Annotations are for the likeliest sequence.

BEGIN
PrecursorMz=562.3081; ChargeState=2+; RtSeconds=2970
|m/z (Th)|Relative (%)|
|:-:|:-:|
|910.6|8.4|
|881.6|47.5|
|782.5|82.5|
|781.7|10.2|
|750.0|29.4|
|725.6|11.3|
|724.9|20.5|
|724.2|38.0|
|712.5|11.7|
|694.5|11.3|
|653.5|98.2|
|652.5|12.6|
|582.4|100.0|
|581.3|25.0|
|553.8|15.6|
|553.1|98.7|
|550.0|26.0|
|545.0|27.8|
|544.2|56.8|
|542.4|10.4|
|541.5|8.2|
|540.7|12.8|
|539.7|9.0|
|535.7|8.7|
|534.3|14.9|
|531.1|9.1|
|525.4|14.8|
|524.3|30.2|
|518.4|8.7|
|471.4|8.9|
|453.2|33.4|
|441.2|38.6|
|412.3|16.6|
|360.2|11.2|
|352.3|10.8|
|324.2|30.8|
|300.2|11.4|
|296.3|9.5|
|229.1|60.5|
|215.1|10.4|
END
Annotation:
412.3,y(3) +QEK(+8.01)
525.4,y(4) +L
582.4,y(5) +G
653.5,y(6) +A
782.5,y(7) +E
881.6,y(8) +V
441.2,y(8)^2
471.4,b(4)
542.4,b(5) +A
712.5,b(7) +GL
324.2,b(3)-H2O
453.2,b(4)-H2O
581.3,b(6)-H2O
694.5,b(7)-H2O
215.1,a(2)
553.1,p-H2O^2
Suggested sequence: EIVEAGLQEK(+8.01)
Probability correct: 99%
Modified residues: a heavy SILAC label on K10
Formula: C42[13C]6H82N10[15N]2O18
Calculated monoisotopic mass: 1122.6012 Da
Backbone bonds with an ion: 6 of 9
Source protein: Ribonuclease J 2 (rnj2, Q99UJ7)
Position in protein: 512-521
Observed mass: 1122.602 Da

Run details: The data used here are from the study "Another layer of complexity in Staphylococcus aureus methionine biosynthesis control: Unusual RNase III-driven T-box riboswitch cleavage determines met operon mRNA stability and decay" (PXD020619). The sample was prepared from Staphylococcus aureus subsp. aureus str. Newman. Enzyme: trypsin. Fragmentation used: CID. Expect fragment mass errors of up to 0.5 m/z.